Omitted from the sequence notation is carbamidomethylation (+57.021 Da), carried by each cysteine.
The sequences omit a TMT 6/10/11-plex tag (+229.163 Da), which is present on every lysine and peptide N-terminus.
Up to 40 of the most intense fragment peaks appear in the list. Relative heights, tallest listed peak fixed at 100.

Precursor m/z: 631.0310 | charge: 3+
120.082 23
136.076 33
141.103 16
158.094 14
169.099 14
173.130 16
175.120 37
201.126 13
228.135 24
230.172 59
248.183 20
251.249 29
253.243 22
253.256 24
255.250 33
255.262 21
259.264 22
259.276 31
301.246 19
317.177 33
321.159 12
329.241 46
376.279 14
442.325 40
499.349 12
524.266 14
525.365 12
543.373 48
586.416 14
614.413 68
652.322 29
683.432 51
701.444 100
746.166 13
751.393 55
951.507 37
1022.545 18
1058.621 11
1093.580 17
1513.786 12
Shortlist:
1. VITASPAASIVQWYR 99%
PTMs: only the fixed ones; Calculated monoisotopic mass: 1890.0566 Da; Explained intensity: 72%; Bond coverage: 12 of 14; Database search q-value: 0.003; Precursor neutral mass: 1890.071 Da; Peptide ends: one end was not made by the enzyme; Order not fixed by the main ion series: S9-I10, W13-Y14
Assigned peaks: {"imm(Y)": 136.076, "int. PA-CO": 141.103, "y1-NH3": 158.094, "int. PA": 169.099, "int. SI-CO": 173.130, "y1": 175.120, "int. SI": 201.126, "int. VQ": 228.135, "tag ion": 230.172, "a1": 301.246, "y2-NH3": 321.159, "b1": 329.241, "b2": 442.325, "y3": 524.266, "b3-H2O": 525.365, "b3": 543.373, "a4": 586.416, "b4": 614.413, "y4": 652.322, "b5-H2O": 683.432, "b5": 701.444, "y5": 751.393, "y7": 951.507, "y8": 1022.545, "y9": 1093.580}

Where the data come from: The sample is from Mytilus galloprovincialis. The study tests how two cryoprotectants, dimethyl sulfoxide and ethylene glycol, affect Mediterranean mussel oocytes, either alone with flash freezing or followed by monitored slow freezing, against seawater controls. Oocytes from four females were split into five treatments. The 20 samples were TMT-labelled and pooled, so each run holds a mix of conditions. Recorded for this sample: material: oocytes; multiplexed conditions: seawater control, DMSO 1.5 M, ethylene glycol 1.5 M, each cryoprotectant with flash freezing or monitored slow freezing; fraction: 8. Peptides were generated by digestion with trypsin. The experiment used LTQ Orbitrap Elite as its mass spectrometer.